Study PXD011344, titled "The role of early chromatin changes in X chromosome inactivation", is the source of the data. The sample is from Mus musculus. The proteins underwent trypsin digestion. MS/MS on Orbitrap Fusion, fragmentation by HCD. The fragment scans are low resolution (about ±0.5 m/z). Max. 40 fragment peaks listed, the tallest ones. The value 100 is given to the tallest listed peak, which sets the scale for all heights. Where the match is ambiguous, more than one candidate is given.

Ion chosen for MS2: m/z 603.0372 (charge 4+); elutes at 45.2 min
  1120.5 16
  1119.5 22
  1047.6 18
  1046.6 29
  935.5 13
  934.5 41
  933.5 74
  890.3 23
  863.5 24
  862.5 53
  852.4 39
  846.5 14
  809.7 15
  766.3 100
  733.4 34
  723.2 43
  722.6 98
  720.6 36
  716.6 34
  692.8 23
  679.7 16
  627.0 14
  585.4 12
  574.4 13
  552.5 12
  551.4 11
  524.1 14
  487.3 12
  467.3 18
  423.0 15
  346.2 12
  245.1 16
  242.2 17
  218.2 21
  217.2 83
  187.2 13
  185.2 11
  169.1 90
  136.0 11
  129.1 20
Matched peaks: 218.2: y_2 +AK, 346.2: y_3 +K, 733.4: y_6 +EEE, 862.5: y_7 +E, 933.5: y_8 +A, 467.3: y_8²⁺, 1046.6: y_9 +L, 524.1: y_9²⁺, 551.4: y_15³⁺, 679.7: y_18³⁺ +DRI, 722.6: y_19³⁺ +E, 766.3: y_20³⁺ +M, 245.1: b_2 +LM, 129.1: y_1-H2O, 217.2: a_2, 863.5: y_7+i, 934.5: y_8+i, 1047.6: y_9+i
ID: LMEDRIAECSSQLAEEEEKAK
Est. probability: 99%
PTMs: none; Elemental formula: C98H165N27O39S2; Calculated monoisotopic mass: 2408.1199 Da; Matched intensity: 58%; Bonds covered: 10 of 20; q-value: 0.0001; Protein match: Myosin-10 (Myh10, Q61879); Species: Mus musculus